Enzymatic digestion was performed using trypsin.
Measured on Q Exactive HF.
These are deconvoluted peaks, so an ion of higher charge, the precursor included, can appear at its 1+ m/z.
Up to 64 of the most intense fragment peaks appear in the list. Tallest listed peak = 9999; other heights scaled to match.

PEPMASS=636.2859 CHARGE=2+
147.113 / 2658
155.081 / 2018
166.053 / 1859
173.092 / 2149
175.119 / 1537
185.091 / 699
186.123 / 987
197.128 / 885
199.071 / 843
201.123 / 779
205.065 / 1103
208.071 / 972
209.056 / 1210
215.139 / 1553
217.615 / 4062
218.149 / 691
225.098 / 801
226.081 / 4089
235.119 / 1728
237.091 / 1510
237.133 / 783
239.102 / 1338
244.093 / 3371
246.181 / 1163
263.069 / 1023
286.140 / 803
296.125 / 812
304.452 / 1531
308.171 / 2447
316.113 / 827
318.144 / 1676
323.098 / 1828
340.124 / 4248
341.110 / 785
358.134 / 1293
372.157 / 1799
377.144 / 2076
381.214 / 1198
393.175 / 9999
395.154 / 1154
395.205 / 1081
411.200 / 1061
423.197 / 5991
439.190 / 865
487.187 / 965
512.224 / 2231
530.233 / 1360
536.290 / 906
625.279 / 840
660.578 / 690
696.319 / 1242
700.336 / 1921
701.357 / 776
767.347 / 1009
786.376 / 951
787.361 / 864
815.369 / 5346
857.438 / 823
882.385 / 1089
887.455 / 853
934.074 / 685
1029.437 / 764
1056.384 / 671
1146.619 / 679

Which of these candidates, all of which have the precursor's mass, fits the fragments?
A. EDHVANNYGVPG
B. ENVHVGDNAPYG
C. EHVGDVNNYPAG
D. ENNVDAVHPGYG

Selected: D, ENNVDAVHPGYG. Number of matched b and y ions: 1 for A, 2 for B, 1 for C and 8 for D.

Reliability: 99%
Explained peaks:
| m/z | ion |
|---|---|
| 226.081 | b(2)-H2O |
| 239.102 | y(2) |
| 244.093 | b(2) |
| 286.140 | int VDA |
| 296.125 | y(3) |
| 308.171 | int AVH |
| 318.144 | int PGY |
| 340.124 | b(3)-H2O |
| 341.110 | b(3)-NH3 |
| 358.134 | b(3) |
| 393.175 | y(4) |
| 423.197 | int DAVH |
| 439.190 | b(4)-H2O |
| 530.233 | y(5) |
| 700.336 | y(7) |
| 815.369 | y(8) |